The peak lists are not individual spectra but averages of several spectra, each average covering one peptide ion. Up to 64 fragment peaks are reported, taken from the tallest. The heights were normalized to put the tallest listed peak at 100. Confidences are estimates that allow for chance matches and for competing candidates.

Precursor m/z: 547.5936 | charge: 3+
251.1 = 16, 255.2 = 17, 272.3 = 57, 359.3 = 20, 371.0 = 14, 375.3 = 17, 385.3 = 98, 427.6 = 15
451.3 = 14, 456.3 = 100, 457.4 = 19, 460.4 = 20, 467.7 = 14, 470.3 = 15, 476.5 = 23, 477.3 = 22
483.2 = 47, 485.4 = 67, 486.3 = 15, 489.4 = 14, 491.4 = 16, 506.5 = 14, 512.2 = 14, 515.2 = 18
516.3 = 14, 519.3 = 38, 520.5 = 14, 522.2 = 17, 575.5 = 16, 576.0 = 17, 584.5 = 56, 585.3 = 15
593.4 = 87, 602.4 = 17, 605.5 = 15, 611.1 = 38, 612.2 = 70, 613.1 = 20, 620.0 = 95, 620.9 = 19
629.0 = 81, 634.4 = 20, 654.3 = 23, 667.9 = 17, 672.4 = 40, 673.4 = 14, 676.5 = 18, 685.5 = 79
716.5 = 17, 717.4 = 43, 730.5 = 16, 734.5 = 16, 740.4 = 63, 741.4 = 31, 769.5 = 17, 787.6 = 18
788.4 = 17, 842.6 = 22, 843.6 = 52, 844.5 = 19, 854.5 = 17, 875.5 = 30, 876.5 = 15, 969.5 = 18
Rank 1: RYYEQNDESALPR
Certainty: 0.99
Formula: C70H105N21O25 | Theoretical neutral mass: 1639.7590 Da | Bond coverage: 8 of 12 | Taxon: Escherichia coli | Order taken from the database: R1-Y3, E8-S9, P12-R13
What each peak is:
272.3	y2
385.3	y3
456.3	y4
672.4	y6
451.3	y8++
515.2	y9++
483.2	b3
612.2	b4
740.4	b5
371.0	b5++
854.5	b6
969.5	b7
485.4	b7++
593.4	b9++
629.0	b10++
685.5	b11++
255.2	y2-NH3
676.5	b11-H2O++
457.4	y4 M+1
613.1	b4 M+1
673.4	y6 M+1
741.4	b5 M+1

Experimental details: This one is from Escherichia coli. The technique used to fragment the peptides was CID. Expect fragment mass errors of up to 0.5 m/z.